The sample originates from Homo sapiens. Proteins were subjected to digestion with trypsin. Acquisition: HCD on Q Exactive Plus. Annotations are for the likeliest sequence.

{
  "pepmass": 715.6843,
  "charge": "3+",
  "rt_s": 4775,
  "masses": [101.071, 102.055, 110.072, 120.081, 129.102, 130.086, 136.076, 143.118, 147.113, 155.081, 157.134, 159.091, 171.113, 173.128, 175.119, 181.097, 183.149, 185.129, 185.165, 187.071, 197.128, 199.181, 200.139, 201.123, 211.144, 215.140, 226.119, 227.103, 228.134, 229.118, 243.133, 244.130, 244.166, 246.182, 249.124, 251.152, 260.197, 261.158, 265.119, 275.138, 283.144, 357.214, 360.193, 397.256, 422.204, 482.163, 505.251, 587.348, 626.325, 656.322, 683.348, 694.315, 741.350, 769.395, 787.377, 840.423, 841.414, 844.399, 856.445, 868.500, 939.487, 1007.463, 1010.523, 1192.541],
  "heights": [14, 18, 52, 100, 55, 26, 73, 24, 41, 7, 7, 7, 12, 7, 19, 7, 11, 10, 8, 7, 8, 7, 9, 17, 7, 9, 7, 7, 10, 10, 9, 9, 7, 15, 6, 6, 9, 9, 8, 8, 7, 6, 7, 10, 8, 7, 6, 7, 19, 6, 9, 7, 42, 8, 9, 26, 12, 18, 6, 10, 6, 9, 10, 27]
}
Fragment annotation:
101.071  imm(Q)
102.055  imm(E)
110.072  imm(H)
120.081  imm(F)
129.102  y1-H2O+
130.086  y1-NH3+
136.076  imm(Y)
143.118  internal-GL-CO
147.113  y1+
171.113  internal-GL
187.071  internal-EG
251.152  internal-HI
260.197  y2+
275.138  b2+
397.256  y3+
422.204  b3+
626.325  y6+
741.350  y7+
787.377  b6+
840.423  y8+
844.399  b7+
1007.463  b8+
1010.523  y10+
1192.541  b10+
Rank 1: (fo)-VFFVHEGYQGLVDGGDHIK - 0.85
Elemental formula: C99H141N25O29 | Monoisotopic mass: 2144.0327 Da | Cleavages seen: 13 of 18 | Protein match: ATP-dependent 6-phosphofructokinase, muscle type (PFKM, P08237) | Position in protein: 48-66 | Species: Homo sapiens | Observed mass: 2144.031 Da